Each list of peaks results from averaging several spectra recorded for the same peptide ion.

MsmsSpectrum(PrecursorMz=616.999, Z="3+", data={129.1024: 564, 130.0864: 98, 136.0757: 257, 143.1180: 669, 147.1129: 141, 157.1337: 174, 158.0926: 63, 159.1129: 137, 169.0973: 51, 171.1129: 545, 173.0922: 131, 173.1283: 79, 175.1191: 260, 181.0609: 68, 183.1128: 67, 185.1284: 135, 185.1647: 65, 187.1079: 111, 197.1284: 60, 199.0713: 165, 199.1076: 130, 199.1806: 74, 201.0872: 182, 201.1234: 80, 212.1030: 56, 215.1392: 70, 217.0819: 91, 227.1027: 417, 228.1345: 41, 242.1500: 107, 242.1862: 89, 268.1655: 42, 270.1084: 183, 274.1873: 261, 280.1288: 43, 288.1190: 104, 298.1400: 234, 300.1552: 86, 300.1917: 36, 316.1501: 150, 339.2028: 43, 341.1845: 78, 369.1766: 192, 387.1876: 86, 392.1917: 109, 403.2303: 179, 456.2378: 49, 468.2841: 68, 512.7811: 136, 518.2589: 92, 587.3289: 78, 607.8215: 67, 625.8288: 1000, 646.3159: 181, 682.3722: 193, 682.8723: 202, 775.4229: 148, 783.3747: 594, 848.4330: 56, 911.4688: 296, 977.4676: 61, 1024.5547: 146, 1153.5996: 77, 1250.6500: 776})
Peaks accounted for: y1 +R (175.1191); y2 +V (274.1873); y3 +E (403.2303); y4 +D (518.2589); y5 +Q (646.3159); y6 +H (783.3747); y6++ (392.1917); y7 +K (911.4688); y7++ (456.2378); y8 +I (1024.5547); y8++ (512.7811); y9 +E (1153.5996); y10 +P (1250.6500); y10++ (625.8288); y11++ +I (682.3722); y13++ +SV (775.4229); b2 +VA (171.1129); b3 +E (300.1552); b4 +S (387.1876); y1-NH3 (158.0926); b4-H2O (369.1766); a2 (143.1180); int SV-CO (159.1129); int SV-H2O (169.0973); int AE-CO (173.0922); int SV (187.1079); int ES-H2O (199.0713); int PE-CO (199.1076); int AE (201.0872); int ES (217.0819); int PE (227.1027); int IK (242.1862); int AES-H2O (270.1084); int AES (288.1190); int ESV-H2O (298.1400); int SVI (300.1917); int ESV (316.1501); int PEIK (468.2841); y11++ M+1 (682.8723)
Likeliest peptide: VAESVIPEIKHQDEVR (near certain, 99%)
Mods: none
Formula: C80H133N23O27
Bond coverage: 14 of 15
Protein's organism: Escherichia coli

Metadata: Species of origin: Escherichia coli. Fragmented using HCD.